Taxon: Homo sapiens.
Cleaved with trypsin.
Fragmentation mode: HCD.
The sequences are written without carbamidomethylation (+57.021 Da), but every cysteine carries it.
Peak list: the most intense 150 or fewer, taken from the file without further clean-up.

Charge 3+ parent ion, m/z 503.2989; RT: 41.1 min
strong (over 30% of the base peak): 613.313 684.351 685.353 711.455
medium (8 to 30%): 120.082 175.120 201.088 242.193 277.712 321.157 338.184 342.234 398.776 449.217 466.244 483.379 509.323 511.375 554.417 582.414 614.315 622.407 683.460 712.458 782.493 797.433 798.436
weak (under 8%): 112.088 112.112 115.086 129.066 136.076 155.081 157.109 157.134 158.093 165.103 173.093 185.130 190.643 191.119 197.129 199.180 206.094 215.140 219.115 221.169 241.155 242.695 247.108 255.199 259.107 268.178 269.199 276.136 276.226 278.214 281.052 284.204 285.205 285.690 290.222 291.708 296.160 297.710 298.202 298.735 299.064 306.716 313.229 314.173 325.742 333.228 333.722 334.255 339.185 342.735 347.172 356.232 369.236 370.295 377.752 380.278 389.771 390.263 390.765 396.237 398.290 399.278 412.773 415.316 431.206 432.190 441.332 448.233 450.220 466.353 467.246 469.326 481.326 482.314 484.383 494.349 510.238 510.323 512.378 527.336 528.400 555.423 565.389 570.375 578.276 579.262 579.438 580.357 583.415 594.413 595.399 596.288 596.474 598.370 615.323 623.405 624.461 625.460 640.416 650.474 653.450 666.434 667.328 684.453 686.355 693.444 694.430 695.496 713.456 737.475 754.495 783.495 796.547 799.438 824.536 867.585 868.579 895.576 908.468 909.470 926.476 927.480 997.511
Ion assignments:
175.120 → y1
338.184 → y2
466.244 → y3
613.313 → y4
684.351 → y5
797.433 → y6
926.476 → y7
997.511 → y8
285.205 → b2
398.290 → b3
511.375 → b4
582.414 → b5
291.708 → b5^2+
711.455 → b6
356.232 → b6^2+
824.536 → b7
412.773 → b7^2+
895.576 → b8
157.109 → y1-H2O
158.093 → y1-NH3
321.157 → y2-NH3
448.233 → y3-H2O
449.217 → y3-NH3
596.288 → y4-NH3
667.328 → y5-NH3
908.468 → y7-H2O
268.178 → b2-NH3
380.278 → b3-H2O
190.643 → b3-H2O^2+
494.349 → b4-NH3
565.389 → b5-NH3
693.444 → b6-H2O
694.430 → b6-NH3
370.295 → a3
483.379 → a4
554.417 → a5
683.460 → a6
796.547 → a7
867.585 → a8
157.134 → internal IA-CO
173.093 → internal AE-CO
185.130 → internal IA
191.119 → internal AF-CO
201.088 → internal AE
219.115 → internal AF
276.136 → internal FQ
296.160 → internal IAE-H2O
314.173 → internal IAE
347.172 → internal AFQ
510.238 → internal AFQY
112.088 → imm R-NH3
120.082 → imm F
136.076 → imm Y
339.185 → y2 13C
450.220 → y3-NH3 13C
467.246 → y3 13C
484.383 → a4 13C
512.378 → b4 13C
555.423 → a5 13C
583.415 → b5 13C
614.315 → y4 13C
615.323 → y4 13C2
685.353 → y5 13C
686.355 → y5 13C2
712.458 → b6 13C
713.456 → b6 13C2
798.436 → y6 13C
799.438 → y6 13C2
909.470 → y7-H2O 13C
927.480 → y7 13C
Peptide: RKLIAEIAFQYR 99%
Cleavages seen: 10 of 11 | Taxon: Homo sapiens